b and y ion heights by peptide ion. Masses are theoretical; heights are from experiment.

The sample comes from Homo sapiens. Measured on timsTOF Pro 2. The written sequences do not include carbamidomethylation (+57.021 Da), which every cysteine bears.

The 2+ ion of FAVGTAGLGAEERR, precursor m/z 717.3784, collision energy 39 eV
mz=331.220, i=3950, assignment=y2 | mz=460.263, i=2839, assignment=y3 | mz=660.342, i=1357, assignment=y5 | mz=717.364, i=6913, assignment=y6 | mz=717.393, i=9999, assignment=b8 |
mz=845.452, i=2593, assignment=b10 | mz=887.469, i=4321, assignment=y8 | mz=958.506, i=2715, assignment=y9 | mz=1059.554, i=1357, assignment=y10 | mz=1116.576, i=3579, assignment=y11

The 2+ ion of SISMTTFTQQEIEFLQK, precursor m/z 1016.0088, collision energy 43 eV
mz=275.171, i=4057, assignment=y2 | mz=288.155, i=3188, assignment=b3 | mz=388.255, i=5507, assignment=y3 | mz=535.324, i=5654, assignment=y4 | mz=664.366, i=3044, assignment=y5 |
mz=777.451, i=3044, assignment=y6 | mz=906.493, i=5219, assignment=y7 | mz=1034.552, i=1449, assignment=y8 | mz=1162.610, i=1594, assignment=y9 | mz=1254.567, i=9999, assignment=b11 |
mz=1263.658, i=3623, assignment=y10 | mz=1410.726, i=1449, assignment=y11 | mz=1511.774, i=1449, assignment=y12 | mz=1612.822, i=1449, assignment=y13

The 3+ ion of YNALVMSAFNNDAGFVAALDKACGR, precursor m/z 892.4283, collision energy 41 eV
mz=278.114, i=2091, assignment=b2 | mz=349.151, i=3728, assignment=b3 | mz=392.171, i=4272, assignment=y3 | mz=410.211, i=7363, assignment=y7^2 | mz=463.208, i=3091, assignment=y4 |
mz=530.782, i=1999, assignment=y10^2 | mz=561.303, i=4091, assignment=b5 | mz=591.303, i=4182, assignment=y5 | mz=706.330, i=5180, assignment=y6 | mz=782.880, i=3181, assignment=y15^2 |
mz=819.414, i=1000, assignment=y7 | mz=839.902, i=2455, assignment=y16^2 | mz=890.451, i=1999, assignment=y8 | mz=913.436, i=9999, assignment=y17^2 | mz=948.955, i=3999, assignment=y18^2 |
mz=961.488, i=1817, assignment=y9 | mz=992.471, i=1909, assignment=y19^2 | mz=1057.991, i=3999, assignment=y20^2 | mz=1107.525, i=2181, assignment=y21^2 | mz=1164.067, i=4726, assignment=y22^2 |
mz=1199.586, i=5273, assignment=y23^2 | mz=1335.684, i=2273, assignment=y13 | mz=1450.711, i=909, assignment=y14

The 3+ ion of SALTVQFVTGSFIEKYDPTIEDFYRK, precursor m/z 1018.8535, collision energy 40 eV
mz=373.208, i=4516, assignment=b4 | mz=466.277, i=3305, assignment=y3 | mz=472.277, i=6933, assignment=b5 | mz=536.277, i=5644, assignment=y8^2 | mz=584.803, i=9999, assignment=y9^2 |
mz=600.335, i=5888, assignment=b6 | mz=747.404, i=2097, assignment=b7 | mz=846.472, i=1854, assignment=b8 | mz=1026.010, i=2903, assignment=y16^2 | mz=1105.044, i=968, assignment=y18^2 |
mz=1154.578, i=2178, assignment=y19^2 | mz=1168.600, i=968, assignment=y9 | mz=1221.607, i=3872, assignment=b22^2 | mz=1228.113, i=3547, assignment=y20^2 | mz=1238.642, i=968, assignment=b12 |
mz=1283.627, i=968, assignment=y10 | mz=1292.142, i=3466, assignment=y21^2 | mz=1341.676, i=2097, assignment=y22^2 | mz=1392.200, i=5322, assignment=y23^2 | mz=1446.690, i=3708, assignment=y11

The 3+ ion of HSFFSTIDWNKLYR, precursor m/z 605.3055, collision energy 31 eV
mz=338.182, i=5478, assignment=y2 | mz=372.167, i=5341, assignment=b3 | mz=440.245, i=3012, assignment=y6^2 | mz=451.266, i=8905, assignment=y3 | mz=497.759, i=6303, assignment=y7^2 |
mz=579.361, i=3425, assignment=y4 | mz=693.404, i=6440, assignment=y5 | mz=879.484, i=9999, assignment=y6 | mz=994.510, i=5205, assignment=y7 | mz=1208.642, i=7944, assignment=y9

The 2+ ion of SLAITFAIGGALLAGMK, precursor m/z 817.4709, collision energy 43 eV
mz=272.160, i=8100, assignment=b3 | mz=335.175, i=5317, assignment=y3 | mz=406.212, i=3418, assignment=y4 | mz=486.292, i=1772, assignment=b5 | mz=519.296, i=9745, assignment=y5 |
mz=632.380, i=1393, assignment=y6 | mz=633.361, i=6454, assignment=b6 | mz=703.417, i=1645, assignment=y7 | mz=704.398, i=1518, assignment=b7 | mz=817.460, i=9999, assignment=y9 |
mz=817.482, i=4431, assignment=b8 | mz=874.503, i=1266, assignment=b9 | mz=930.544, i=5444, assignment=y10 | mz=1001.581, i=6201, assignment=y11 | mz=1148.650, i=2658, assignment=y12 |
mz=1249.697, i=4177, assignment=y13 | mz=1362.781, i=1518, assignment=y14

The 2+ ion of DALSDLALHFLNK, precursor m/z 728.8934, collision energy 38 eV
mz=187.071, i=2636, assignment=b2 | mz=261.156, i=1208, assignment=y2 | mz=300.155, i=9999, assignment=b3 | mz=374.240, i=5053, assignment=y3 | mz=387.187, i=5605, assignment=b4 |
mz=502.214, i=6703, assignment=b5 | mz=521.308, i=3625, assignment=y4 | mz=615.298, i=4284, assignment=b6 | mz=658.367, i=5493, assignment=y5 | mz=686.336, i=5825, assignment=b7 |
mz=771.451, i=7802, assignment=y6 | mz=799.420, i=2636, assignment=b8 | mz=842.488, i=9228, assignment=y7 | mz=936.479, i=2636, assignment=b9 | mz=955.572, i=5825, assignment=y8 |
mz=1070.599, i=7250, assignment=y9 | mz=1083.547, i=5493, assignment=b10 | mz=1157.631, i=2527, assignment=y10 | mz=1196.631, i=1208, assignment=b11 | mz=1270.715, i=1099, assignment=y11 |
mz=1310.674, i=1208, assignment=b12

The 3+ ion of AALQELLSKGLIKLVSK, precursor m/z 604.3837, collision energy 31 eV
mz=234.145, i=3635, assignment=y2 | mz=256.166, i=5756, assignment=b3 | mz=333.213, i=4243, assignment=y3 | mz=446.297, i=4848, assignment=y4 | mz=513.267, i=6059, assignment=b5 |
mz=536.858, i=3484, assignment=y10^2 | mz=574.392, i=4697, assignment=y5 | mz=593.400, i=6816, assignment=y11^2 | mz=626.351, i=3181, assignment=b6 | mz=649.942, i=1817, assignment=y12^2 |
mz=687.476, i=4545, assignment=y6 | mz=714.463, i=3940, assignment=y13^2 | mz=778.493, i=9999, assignment=y14^2 | mz=857.582, i=2121, assignment=y8 | mz=1072.709, i=1515, assignment=y10 |
mz=1298.877, i=3332, assignment=y12

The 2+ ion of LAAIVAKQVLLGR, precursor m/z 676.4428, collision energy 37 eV
mz=256.166, i=6664, assignment=b3 | mz=345.224, i=8046, assignment=y3 | mz=369.250, i=4367, assignment=b4 | mz=458.309, i=2529, assignment=y4 | mz=468.318, i=5400, assignment=b5 |
mz=557.377, i=5517, assignment=y5 | mz=667.450, i=6205, assignment=b7 | mz=685.436, i=3562, assignment=y6 | mz=795.509, i=6323, assignment=b8 | mz=813.531, i=3332, assignment=y7 |
mz=884.568, i=5629, assignment=y8 | mz=983.636, i=9999, assignment=y9 | mz=1096.720, i=1494, assignment=y10 | mz=1120.745, i=5058, assignment=b11 | mz=1167.757, i=1265, assignment=y11

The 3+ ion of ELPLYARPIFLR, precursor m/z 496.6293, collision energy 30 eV
mz=435.271, i=7319, assignment=y3 | mz=518.309, i=9999, assignment=y8^2 | mz=574.851, i=9106, assignment=y9^2 | mz=623.377, i=7499, assignment=y10^2 | mz=645.408, i=6249, assignment=y5

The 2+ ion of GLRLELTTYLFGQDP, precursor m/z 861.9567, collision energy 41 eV
mz=231.098, i=6923, assignment=y2 | mz=327.214, i=1692, assignment=b3 | mz=359.156, i=4152, assignment=y3 | mz=416.178, i=1538, assignment=y4 | mz=440.298, i=9999, assignment=b4 |
mz=563.246, i=9076, assignment=y5 | mz=569.341, i=4460, assignment=b5 | mz=676.330, i=1538, assignment=y6 | mz=682.425, i=8305, assignment=b6 | mz=783.472, i=3845, assignment=b7 |
mz=884.520, i=3999, assignment=b8 | mz=1041.489, i=1692, assignment=y9 | mz=1047.583, i=9076, assignment=b9 | mz=1160.667, i=6767, assignment=b10 | mz=1307.736, i=6000, assignment=b11 |
mz=1364.757, i=1538, assignment=b12 | mz=1492.816, i=3076, assignment=b13 | mz=1607.843, i=3537, assignment=b14

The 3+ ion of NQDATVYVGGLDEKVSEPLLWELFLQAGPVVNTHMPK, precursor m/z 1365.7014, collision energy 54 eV
mz=375.206, i=9491, assignment=y3 | mz=530.221, i=3418, assignment=b5 | mz=613.313, i=2912, assignment=y5 | mz=629.289, i=1266, assignment=b6 | mz=1005.464, i=3923, assignment=b10 |
mz=1022.545, i=1266, assignment=y9 | mz=1079.567, i=1266, assignment=y10 | mz=1150.604, i=2658, assignment=y11 | mz=1278.662, i=2912, assignment=y12 | mz=1574.331, i=3796, assignment=y28^2 |
mz=1602.842, i=9999, assignment=y29^2 | mz=1676.813, i=1266, assignment=b16

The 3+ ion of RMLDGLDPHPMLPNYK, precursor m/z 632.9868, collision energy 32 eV
mz=310.176, i=699, assignment=y2 | mz=401.200, i=3171, assignment=b7^2 | mz=401.233, i=2473, assignment=b3 | mz=431.728, i=1236, assignment=y7^2 | mz=500.258, i=1666, assignment=y8^2 |
mz=516.260, i=3440, assignment=b4 | mz=518.256, i=3171, assignment=b9^2 | mz=521.272, i=3764, assignment=y4 | mz=548.784, i=2527, assignment=y9^2 | mz=566.782, i=1451, assignment=b10^2 |
mz=573.281, i=4838, assignment=b5 | mz=632.302, i=1505, assignment=b11^2 | mz=634.356, i=5483, assignment=y5 | mz=686.365, i=2097, assignment=b6 | mz=688.844, i=2312, assignment=b12^2 |
mz=691.350, i=645, assignment=y12^2 | mz=765.396, i=591, assignment=y6 | mz=794.392, i=1183, assignment=b14^2 | mz=801.392, i=9999, assignment=b7 | mz=862.449, i=3872, assignment=y7 |
mz=898.445, i=1075, assignment=b8 | mz=1035.504, i=1236, assignment=b9 | mz=1324.672, i=538, assignment=y11

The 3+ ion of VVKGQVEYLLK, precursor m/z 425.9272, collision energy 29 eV
mz=260.197, i=5273, assignment=y2 | mz=373.281, i=4726, assignment=y3 | mz=382.731, i=5273, assignment=y6^2 | mz=536.344, i=9999, assignment=y4 | mz=539.319, i=4545, assignment=y9^2 |
mz=740.430, i=2363, assignment=b7 | mz=764.455, i=4726, assignment=y6